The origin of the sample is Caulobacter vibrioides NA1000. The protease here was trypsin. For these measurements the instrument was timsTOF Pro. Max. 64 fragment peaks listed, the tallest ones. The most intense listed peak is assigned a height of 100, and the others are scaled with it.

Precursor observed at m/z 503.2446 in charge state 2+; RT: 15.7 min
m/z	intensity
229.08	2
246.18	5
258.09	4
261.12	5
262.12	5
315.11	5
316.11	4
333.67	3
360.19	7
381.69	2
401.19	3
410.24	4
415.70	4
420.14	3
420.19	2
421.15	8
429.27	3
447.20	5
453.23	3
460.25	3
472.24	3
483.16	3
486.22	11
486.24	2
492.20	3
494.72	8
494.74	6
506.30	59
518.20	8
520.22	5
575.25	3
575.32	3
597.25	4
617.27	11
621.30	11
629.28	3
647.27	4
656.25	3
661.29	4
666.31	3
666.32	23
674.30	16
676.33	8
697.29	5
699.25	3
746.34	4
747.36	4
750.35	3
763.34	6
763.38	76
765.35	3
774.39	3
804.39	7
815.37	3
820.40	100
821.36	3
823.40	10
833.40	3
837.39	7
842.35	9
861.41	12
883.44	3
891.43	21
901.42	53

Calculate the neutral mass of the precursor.
Mass (neutral) 1004.475 Da, computed as (m/z − 1.00728) × 2.

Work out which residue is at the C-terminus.
Lysine (K)

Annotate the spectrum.
y2 = 246.18 | int PC(+57.02) = 258.09 | int GPC(+57.02) = 315.11 | y5²⁺ = 333.67 | int C(+57.02)PY = 421.15 | b5-NH3 = 483.16 | p-NH3²⁺ = 494.74 | y4 = 506.30 | int PC(+57.02)PY = 518.20 | int C(+57.02)PYV = 520.22 | b6 = 597.25 | y5 = 666.32 | y6 = 763.38 | y7 = 820.40 | b8-NH3 = 842.35 | y8 = 891.43

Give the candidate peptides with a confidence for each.
NAGPC(+57.02)PYVK, very strong, 99%